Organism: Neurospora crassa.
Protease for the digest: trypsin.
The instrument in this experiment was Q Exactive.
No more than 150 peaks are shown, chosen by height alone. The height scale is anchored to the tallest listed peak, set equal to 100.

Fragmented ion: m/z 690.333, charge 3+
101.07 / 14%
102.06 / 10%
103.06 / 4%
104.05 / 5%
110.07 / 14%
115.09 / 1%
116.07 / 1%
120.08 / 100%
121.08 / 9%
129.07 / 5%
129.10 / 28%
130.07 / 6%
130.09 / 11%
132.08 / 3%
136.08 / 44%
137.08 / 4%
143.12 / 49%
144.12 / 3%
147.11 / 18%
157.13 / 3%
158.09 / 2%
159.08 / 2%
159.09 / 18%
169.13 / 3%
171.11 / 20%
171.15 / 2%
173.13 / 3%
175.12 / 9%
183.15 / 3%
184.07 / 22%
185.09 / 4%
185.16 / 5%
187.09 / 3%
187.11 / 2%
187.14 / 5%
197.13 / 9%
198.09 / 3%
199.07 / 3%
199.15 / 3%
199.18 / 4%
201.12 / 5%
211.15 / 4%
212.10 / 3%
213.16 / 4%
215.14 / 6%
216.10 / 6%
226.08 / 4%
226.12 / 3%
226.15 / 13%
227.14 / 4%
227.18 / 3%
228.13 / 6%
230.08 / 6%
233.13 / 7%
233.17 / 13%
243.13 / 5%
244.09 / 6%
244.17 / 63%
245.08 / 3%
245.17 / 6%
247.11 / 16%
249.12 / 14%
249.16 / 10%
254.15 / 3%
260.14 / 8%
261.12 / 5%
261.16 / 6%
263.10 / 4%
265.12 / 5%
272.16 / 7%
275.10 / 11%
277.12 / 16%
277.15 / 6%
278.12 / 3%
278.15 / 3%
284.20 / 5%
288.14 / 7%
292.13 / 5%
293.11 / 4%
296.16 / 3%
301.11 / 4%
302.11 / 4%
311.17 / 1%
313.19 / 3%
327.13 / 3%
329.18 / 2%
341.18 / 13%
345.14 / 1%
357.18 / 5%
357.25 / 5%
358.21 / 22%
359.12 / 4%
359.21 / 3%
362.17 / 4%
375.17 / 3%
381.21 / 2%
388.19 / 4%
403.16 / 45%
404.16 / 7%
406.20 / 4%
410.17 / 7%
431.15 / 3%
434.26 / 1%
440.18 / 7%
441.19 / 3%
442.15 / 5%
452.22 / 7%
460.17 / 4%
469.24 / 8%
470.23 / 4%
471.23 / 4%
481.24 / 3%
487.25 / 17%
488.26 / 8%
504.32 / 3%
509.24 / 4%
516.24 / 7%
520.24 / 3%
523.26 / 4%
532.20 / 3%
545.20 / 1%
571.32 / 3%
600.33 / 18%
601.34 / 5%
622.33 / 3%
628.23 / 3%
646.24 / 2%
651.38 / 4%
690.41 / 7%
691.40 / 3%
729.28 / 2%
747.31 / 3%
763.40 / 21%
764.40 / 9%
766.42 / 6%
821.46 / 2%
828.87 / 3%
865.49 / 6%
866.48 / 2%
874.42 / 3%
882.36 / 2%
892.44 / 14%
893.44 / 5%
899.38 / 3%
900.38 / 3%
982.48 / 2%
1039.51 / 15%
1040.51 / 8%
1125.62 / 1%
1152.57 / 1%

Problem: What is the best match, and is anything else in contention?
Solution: GITWDENTLFEYLENPK, probability 0.99

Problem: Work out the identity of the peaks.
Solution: 147.11 y1, 244.17 y2, 358.21 y3, 487.25 y4, 600.33 y5, 763.40 y6, 892.44 y7, 1039.51 y8, 171.11 b2, 272.16 b3, 129.10 y1-H2O, 130.09 y1-NH3, 226.15 y2-H2O, 227.14 y2-NH3, 341.18 y3-NH3, 469.24 y4-H2O, 254.15 b3-H2O, 143.12 a2, 187.14 int(IT-CO), 197.13 int(IT-H2O), 198.09 int(NT-H2O), 212.10 int(NP), 215.14 int(IT), 216.10 int(NT), 226.08 int(EN-H2O), 233.17 int(LF-CO), 243.13 int(LE), 244.09 int(EN), 245.08 int(DE), 249.12 int(FE-CO), 249.16 int(YL-CO), 260.14 int(TW-CO), 261.16 int(LF), 265.12 int(EY-CO), 275.10 int(EY-H2O), 277.12 int(FE), 277.15 int(YL), 288.14 int(TW), 293.11 int(EY), 302.11 int(WD), 311.17 int(NTL-H2O), 327.13 int(ENT-H2O), 329.18 int(NTL), 345.14 int(ENT), 357.18 int(LEN), 359.12 int(DEN), 388.19 int(EYL-H2O), 403.16 int(TWD), 406.20 int(EYL), 431.15 int(WDE), 460.17 int(DENT), 516.24 int(ITWD), 520.24 int(YLEN), 532.20 int(TWDE), 545.20 int(WDEN), 102.06 Imm-E, 120.08 Imm-F, 136.08 Imm-Y, 159.09 Imm-W, 121.08 Imm-F isotope, 137.08 Imm-Y isotope, 144.12 a2 isotope, 245.17 y2 isotope, 278.12 int(FE) isotope, 359.21 y3 isotope, 404.16 int(TWD) isotope, 488.26 y4 isotope, 601.34 y5 isotope, 764.40 y6 isotope, 893.44 y7 isotope, 1040.51 y8 isotope

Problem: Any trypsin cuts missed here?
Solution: No, none.

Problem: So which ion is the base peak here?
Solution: m/z 120.08 is due to Imm-F, that is, the immonium ion of phenylalanine.

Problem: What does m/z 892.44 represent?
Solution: m/z 892.44, ion y7, the last 7 residues (EYLENPK), charge 1+.

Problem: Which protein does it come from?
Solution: Cytochrome c (cyc-1, P00048), residues 61 to 77.